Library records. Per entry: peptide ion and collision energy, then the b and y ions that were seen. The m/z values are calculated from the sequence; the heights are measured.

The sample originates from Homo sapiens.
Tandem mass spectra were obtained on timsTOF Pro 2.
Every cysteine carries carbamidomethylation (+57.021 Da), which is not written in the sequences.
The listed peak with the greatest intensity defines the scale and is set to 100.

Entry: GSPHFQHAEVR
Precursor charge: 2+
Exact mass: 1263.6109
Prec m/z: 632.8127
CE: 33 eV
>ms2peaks
- 274.187 [84] (y2)
- 379.172 [100] (b4)
- 526.241 [50] (b5)
- 611.326 [67] (y5)
- 739.385 [31] (y6)
- 862.395 [56] (b8)
- 886.453 [37] (y7)
- 991.438 [36] (b9)

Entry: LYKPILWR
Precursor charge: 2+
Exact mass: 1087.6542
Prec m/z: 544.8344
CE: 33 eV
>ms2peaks
- 361.198 [2] (y2)
- 474.282 [29] (y3)
- 587.366 [13] (y4)
- 684.419 [100] (y5)
- 812.514 [36] (y6)
- 975.577 [18] (y7)

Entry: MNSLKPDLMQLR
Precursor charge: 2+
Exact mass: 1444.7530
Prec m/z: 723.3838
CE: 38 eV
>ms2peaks
- 333.123 [33] (b3)
- 446.207 [43] (b4)
- 660.386 [100] (y5)
- 775.413 [22] (y6)
- 786.381 [17] (b7)
- 872.466 [32] (y7)
- 899.466 [10] (b8)
- 1000.561 [9] (y8)